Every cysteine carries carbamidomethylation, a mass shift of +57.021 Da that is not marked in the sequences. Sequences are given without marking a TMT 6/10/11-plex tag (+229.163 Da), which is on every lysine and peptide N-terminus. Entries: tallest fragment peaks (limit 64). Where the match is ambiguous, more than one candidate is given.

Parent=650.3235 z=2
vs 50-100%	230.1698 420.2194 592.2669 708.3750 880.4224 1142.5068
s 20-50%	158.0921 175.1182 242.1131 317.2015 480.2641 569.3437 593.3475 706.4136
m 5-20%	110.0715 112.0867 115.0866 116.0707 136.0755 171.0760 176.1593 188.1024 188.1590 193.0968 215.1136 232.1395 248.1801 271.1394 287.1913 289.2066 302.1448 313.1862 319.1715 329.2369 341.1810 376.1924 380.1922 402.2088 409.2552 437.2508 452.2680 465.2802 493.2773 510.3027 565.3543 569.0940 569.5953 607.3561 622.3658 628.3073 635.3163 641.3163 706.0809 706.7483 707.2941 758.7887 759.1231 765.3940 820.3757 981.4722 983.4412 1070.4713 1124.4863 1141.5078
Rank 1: SYIDGDTSGR
ID confidence: 99%
Also possible: n/a
Modifications: only the fixed ones | Calculated monoisotopic mass: 1298.6305 Da | Precursor mass error: +1.5 ppm | Matched intensity: 57% | Backbone bonds with an ion: 9 of 9 | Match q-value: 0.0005 | From protein: CCR4-NOT transcription complex subunit 1 (NEMVEDRAFT_v1g90783, A7RRG5) | Protein positions: 161-170 | Organism: Nematostella vectensis | Measured neutral mass: 1298.632 Da | Order taken from the database: none
Identified fragments:
* 420.2194 = y4
* 592.2669 = y6
* 230.1698 = tag ion
* 880.4224 = b6
* 708.3750 = b4
* 175.1182 = y1
* 158.0921 = y1-17
* 480.2641 = b2
* 317.2015 = b1
* 593.3475 = b3
* 641.3163 = p-18^2+
* 112.0867 = immonium R-17
* 983.4412 = y9
* 215.1136 = y2-17
* 289.2066 = a1
* 707.2941 = y7
* 452.2680 = a2
* 302.1448 = y3-17
* 981.4722 = b7
* 765.3940 = b5
* 820.3757 = y8
* 319.1715 = y3
* 136.0755 = immonium Y
* 402.2088 = y4-18
* 232.1395 = y2
* 565.3543 = a3

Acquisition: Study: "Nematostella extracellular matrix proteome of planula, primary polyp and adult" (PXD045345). Organism of origin: Nematostella vectensis. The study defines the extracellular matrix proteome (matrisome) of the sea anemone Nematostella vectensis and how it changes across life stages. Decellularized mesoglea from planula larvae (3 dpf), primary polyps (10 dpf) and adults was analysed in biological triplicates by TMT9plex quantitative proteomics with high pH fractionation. Recorded for this sample: material: decellularized mesoglea (extracellular matrix). Enzyme used for proteolysis: trypsin. Instrument used: Q Exactive.